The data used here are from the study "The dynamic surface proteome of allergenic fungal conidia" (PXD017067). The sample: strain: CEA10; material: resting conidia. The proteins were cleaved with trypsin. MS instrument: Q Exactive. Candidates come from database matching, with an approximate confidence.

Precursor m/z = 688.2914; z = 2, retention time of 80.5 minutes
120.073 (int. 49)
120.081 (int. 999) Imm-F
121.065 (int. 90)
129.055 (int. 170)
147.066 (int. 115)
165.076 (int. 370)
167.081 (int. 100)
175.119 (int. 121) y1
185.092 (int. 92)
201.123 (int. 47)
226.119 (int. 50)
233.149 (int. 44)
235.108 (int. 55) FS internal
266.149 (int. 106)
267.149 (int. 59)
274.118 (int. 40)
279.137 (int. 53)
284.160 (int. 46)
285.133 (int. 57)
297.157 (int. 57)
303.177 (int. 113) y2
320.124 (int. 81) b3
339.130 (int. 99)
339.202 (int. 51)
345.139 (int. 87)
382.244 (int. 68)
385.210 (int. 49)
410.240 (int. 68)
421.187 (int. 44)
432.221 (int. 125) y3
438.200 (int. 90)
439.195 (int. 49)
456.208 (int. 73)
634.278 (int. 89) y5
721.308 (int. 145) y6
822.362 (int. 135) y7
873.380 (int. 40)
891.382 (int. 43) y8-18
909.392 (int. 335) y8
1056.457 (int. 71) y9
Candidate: GDFFSTSSDEQR
Certainty: 0.99
Modified residues: none; Calculated mass: 1374.5688 Da; Bonds covered: 8 of 11; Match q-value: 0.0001; Protein: Cell wall protein, putative (AFUA_5G08180, Q4WUE6); Location: 62-73; Peptide ends: one end was not made by the enzyme